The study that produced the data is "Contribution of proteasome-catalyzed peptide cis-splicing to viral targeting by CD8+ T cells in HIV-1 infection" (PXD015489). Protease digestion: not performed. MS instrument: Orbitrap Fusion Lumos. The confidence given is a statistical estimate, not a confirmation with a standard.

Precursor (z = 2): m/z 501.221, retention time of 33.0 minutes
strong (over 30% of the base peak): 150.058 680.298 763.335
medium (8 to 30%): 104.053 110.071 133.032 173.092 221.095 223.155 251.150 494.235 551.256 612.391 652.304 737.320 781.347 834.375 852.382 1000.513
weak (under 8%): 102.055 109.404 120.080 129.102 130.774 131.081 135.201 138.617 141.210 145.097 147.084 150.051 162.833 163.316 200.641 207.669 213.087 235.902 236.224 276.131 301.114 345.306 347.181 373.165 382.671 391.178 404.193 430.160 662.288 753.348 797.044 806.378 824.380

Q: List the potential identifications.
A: HINEGETAM
Assignment confidence: 99%

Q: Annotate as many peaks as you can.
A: 150.058: y1+ | 221.095: y2+ | 251.150: b2+ | 494.235: b4+ | 551.256: b5+ | 276.131: b5++ | 680.298: b6+ | 781.347: b7+ | 391.178: b7++ | 852.382: b8+ | 347.181: b3-H2O+ | 662.288: b6-H2O+ | 763.335: b7-H2O+ | 834.375: b8-H2O+ | 223.155: a2+ | 652.304: a6+ | 753.348: a7+ | 145.097: TA-CO internal | 173.092: TA internal | 301.114: NEG internal | 430.160: NEGE internal | 102.055: imm(E) | 104.053: imm(M) | 110.071: imm(H)

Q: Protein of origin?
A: Basigin (BSG, P35613), residues 231 to 239.

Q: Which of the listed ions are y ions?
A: y1 and y2.